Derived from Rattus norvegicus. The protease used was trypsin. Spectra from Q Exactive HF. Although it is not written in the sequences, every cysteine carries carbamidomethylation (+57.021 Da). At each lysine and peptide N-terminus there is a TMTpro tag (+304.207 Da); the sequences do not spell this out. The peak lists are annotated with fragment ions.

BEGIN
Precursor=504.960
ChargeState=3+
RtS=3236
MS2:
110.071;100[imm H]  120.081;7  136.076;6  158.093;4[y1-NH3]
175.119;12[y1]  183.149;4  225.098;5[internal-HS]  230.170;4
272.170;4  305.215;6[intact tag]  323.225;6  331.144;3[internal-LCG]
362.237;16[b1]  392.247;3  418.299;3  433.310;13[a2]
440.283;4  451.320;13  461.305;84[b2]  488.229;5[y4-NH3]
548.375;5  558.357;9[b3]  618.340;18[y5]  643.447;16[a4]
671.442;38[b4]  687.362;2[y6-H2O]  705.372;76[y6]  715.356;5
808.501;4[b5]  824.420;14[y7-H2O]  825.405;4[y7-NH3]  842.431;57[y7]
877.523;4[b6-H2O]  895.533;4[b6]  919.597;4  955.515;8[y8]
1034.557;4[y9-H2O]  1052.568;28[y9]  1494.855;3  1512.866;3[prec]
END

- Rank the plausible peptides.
  GVPIHSLCGLR
P(correct): 0.99

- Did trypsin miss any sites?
  The peptide contains none.

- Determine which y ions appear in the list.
  y1, y5, y6, y7, y8 and y9.